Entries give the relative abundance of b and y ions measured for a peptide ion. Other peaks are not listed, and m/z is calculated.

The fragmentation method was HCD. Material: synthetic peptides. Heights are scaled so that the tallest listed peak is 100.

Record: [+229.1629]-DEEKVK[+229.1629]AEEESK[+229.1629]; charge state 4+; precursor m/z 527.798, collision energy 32
232.1575	9	y2++
345.1971	16	b1
366.1923	13	b4++
376.2757	100	y1
396.5727	24	b6+++
415.7265	20	b5++
474.2397	25	b2
506.2802	83	b9+++
545.6503	23	y10+++
549.2944	37	b10+++
578.3051	12	b11+++
592.3503	73	y3
594.3555	35	b6++
603.2823	54	b3
639.8689	80	y7++
689.4031	43	y8++
694.3953	26	b8++
721.3929	63	y4
731.3773	28	b4
850.4355	26	y5
921.4727	17	y6

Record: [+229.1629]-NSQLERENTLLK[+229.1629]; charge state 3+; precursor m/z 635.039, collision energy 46
344.2131	40	b1
376.2757	98	y1
431.2452	38	b2
479.2694	8	b6++
489.3598	69	y2
543.7907	4	b7++
551.8427	7	y7++
559.3038	100	b3
600.8121	10	b8++
602.4438	24	y3
616.3640	1	y8++
651.3360	9	b9++
672.3878	45	b4
672.9061	2	y9++
703.4915	12	y4
707.8781	5	b10++
764.4200	3	b11++
780.4514	2	y11++
801.4304	35	b5
817.5345	7	y5
946.5771	6	y6
957.5315	2	b6
1301.6647	1	b9
1414.7488	1	b10

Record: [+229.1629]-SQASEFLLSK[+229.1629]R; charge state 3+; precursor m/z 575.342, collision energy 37
175.1190	56	y1
266.6920	5	y2++
310.2081	8	y3++
317.2022	17	b1
366.7501	11	y4++
423.2921	8	y5++
445.2608	17	b2
496.8264	74	y6++
516.2979	23	b3
532.3768	3	y2
561.3477	12	y7++
603.3300	16	b4
604.8636	10	y8++
619.4089	15	y3
640.3822	19	y9++
704.4115	33	y10++
732.3726	100	b5
732.4929	12	y4
775.4531	48	b10++
845.5770	10	y5
879.4410	64	b6
992.5250	28	b7
1105.6091	8	b8
1121.6880	5	y7
1192.6411	4	b9
1208.7201	9	y8
1279.7572	6	y9

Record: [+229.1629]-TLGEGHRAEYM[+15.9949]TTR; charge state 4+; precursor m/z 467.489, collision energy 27
175.1190	11	y1
262.6285	4	y4++
276.1666	22	y2
327.5207	4	b7+++
331.2179	38	b1
344.1602	11	y5++
351.1997	2	b8+++
377.2143	84	y3
394.2139	33	b9+++
412.7268	4	b6++
413.1963	53	y10+++
444.3019	38	b2
448.5684	47	b10+++
456.2104	13	y11+++
475.2176	18	y12+++
497.5802	53	b11+++
501.3234	87	b3
522.2505	24	y8++
524.2497	29	y4
526.2960	4	b8++
590.8173	82	b9++
619.2908	100	y10++
630.3660	42	b4
672.3489	62	b10++
683.8121	20	y11++
712.3228	22	y12++

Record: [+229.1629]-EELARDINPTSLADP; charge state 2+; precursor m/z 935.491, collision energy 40
116.0706	90	y1
231.0975	41	y2
359.2128	47	b1
488.2554	60	b2
528.7980	14	b7++
585.8195	87	b8++
601.3395	40	b3
634.3458	63	b9++
672.3766	38	b4
684.8697	62	b10++
728.3857	100	b11++
784.9277	34	b12++
820.4463	30	b13++
877.9597	53	b14++
927.4782	31	y9
943.5046	45	b6
1170.6316	50	b8

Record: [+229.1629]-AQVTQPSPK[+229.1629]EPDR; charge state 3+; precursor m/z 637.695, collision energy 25
175.1190	79	y1
301.2073	11	b1
387.1987	46	y3
429.2659	13	b2
485.7796	9	y6++
528.3343	15	b3
577.8220	28	y8++
641.8513	3	y9++
692.3751	6	y10++
698.4216	6	b9++
741.9093	6	y11++
757.4406	24	b5
762.9429	69	b10++
805.9386	12	y12++
868.9828	100	b12++
941.5254	5	b7
970.5519	11	y6
1154.6367	14	y8

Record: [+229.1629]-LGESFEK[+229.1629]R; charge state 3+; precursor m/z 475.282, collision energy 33
175.1190	26	y1
266.6920	100	y2++
331.2133	2	y3++
343.2543	6	b1
400.2757	4	b2
404.7476	2	y4++
448.2636	40	y5++
512.7849	1	y6++
529.3184	17	b3
541.2956	11	y7++
616.3503	11	b4
625.3633	17	b7++
763.4188	4	b5
892.4614	8	b6

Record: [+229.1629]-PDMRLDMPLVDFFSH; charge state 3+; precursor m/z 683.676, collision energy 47
156.0768	100	y1
243.1088	25	y2
365.1994	4	b4++
390.1772	3	y3
442.2499	33	b2
479.2549	42	b6++
544.7751	9	b7++
573.2904	3	b3
593.3015	10	b8++
649.8436	8	b9++
652.2725	1	y5
699.3777	1	b10++
729.3915	1	b4
756.8912	13	b11++
830.4254	2	b12++
957.5025	6	b6
1088.5430	1	b7
1512.7751	2	b11

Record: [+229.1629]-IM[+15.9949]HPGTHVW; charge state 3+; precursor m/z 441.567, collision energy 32
205.0972	87	y1
304.1656	26	y2
314.1779	9	b3++
343.2543	42	b1
348.6768	38	y6++
391.2151	16	b5++
441.2245	5	y3
441.7389	20	b6++
490.2897	86	b2
510.2683	53	b7++
627.3486	100	b3
696.3464	35	y6
781.4228	11	b5
882.4705	23	b6

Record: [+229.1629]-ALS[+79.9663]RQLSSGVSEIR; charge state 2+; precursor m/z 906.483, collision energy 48
175.1190	100	y1
288.2030	94	y2
301.2073	72	b1
414.2914	26	b2
417.2456	4	y3
504.2776	6	y4
660.3675	6	y6
747.3995	6	y7
834.4316	12	y8
947.5156	6	y9
1075.5742	5	y10

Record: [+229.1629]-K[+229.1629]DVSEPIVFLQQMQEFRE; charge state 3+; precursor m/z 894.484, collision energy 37
304.1616	3	y2
351.7312	44	b2++
401.2654	10	b3++
444.7814	17	b4++
451.2299	14	y3
509.3027	61	b5++
557.8290	100	b6++
580.2725	5	y4
587.4281	4	b1
614.3711	82	b7++
663.9053	51	b8++
702.4550	10	b2
708.3311	7	y5
737.4395	15	b9++
793.9816	3	b10++
801.5234	5	b3
839.3716	14	y6
858.0108	1	b11++
888.5555	5	b4
967.4302	15	y7
1017.5981	16	b5
1095.4888	19	y8
1114.6509	3	b6
1208.5729	16	y9
1227.7349	6	b7
1326.8033	4	b8
1355.6412	17	y10
1454.7097	9	y11
1473.8717	1	b9
1567.7937	1	y12
1664.8464	3	y13

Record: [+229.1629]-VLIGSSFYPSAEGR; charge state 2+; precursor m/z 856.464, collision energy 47
175.1190	27	y1
232.1404	45	y2
329.2386	100	b1
361.1830	2	y3
432.2201	5	y4
442.3227	48	b2
519.2521	2	y5
555.4067	12	b3
612.4282	8	b4
616.3049	10	y6
699.4603	8	b5
779.3682	3	y7
786.4922	7	b6
926.4366	1	y8
933.5607	2	b7
1013.4687	1	y9
1157.5222	3	y11
1270.6062	1	y12